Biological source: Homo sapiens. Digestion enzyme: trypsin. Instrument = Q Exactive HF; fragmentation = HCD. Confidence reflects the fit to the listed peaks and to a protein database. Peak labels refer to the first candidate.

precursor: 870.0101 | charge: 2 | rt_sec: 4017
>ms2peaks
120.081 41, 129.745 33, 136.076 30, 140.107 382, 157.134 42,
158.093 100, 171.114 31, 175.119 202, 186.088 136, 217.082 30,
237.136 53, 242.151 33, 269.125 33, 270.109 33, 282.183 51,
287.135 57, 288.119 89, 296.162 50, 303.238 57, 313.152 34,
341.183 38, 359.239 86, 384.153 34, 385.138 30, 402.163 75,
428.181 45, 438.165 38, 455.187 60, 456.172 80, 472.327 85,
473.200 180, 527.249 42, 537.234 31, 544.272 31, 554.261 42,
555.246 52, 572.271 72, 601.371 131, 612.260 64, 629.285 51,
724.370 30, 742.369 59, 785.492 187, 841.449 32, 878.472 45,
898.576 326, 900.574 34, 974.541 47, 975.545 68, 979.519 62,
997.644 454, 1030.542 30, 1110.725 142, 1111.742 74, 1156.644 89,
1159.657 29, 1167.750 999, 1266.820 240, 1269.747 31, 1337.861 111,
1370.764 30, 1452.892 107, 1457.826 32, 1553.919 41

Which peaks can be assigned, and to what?
y1 175.119 | y2 359.239 | y3 472.327 | y4 601.371 | y5 785.492 | y6 898.576 | y7 997.644 | y8 1110.725 | y9 1167.750 | y10 1266.820 | y11 1337.861 | y12 1452.892 | y13 1553.919 | b2 186.088 | b3 287.135 | b4 402.163 | b5 473.200 | b6 572.271 | b7 629.285 | b8 742.369 | b9 841.449 | b3-H2O 269.125 | b3-NH3 270.109 | b4-H2O 384.153 | b4-NH3 385.138 | b5-H2O 455.187 | b5-NH3 456.172 | b6-H2O 554.261 | b6-NH3 555.246 | b7-NH3 612.260 | b8-H2O 724.370 | a2 158.093 | a6 544.272 | internal AV 171.114 | internal TD 217.082 | internal ATD 288.119

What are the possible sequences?
NATDAVGIVLK[Propionyl]ELK[Propionyl]R
Confidence: fairly high

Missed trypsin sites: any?
No site was missed.

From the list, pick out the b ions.
b2, b3, b4, b5, b6, b7, b8 and b9.

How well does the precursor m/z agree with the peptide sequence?
Calc. m/z 870.0067, error +3.9 ppm.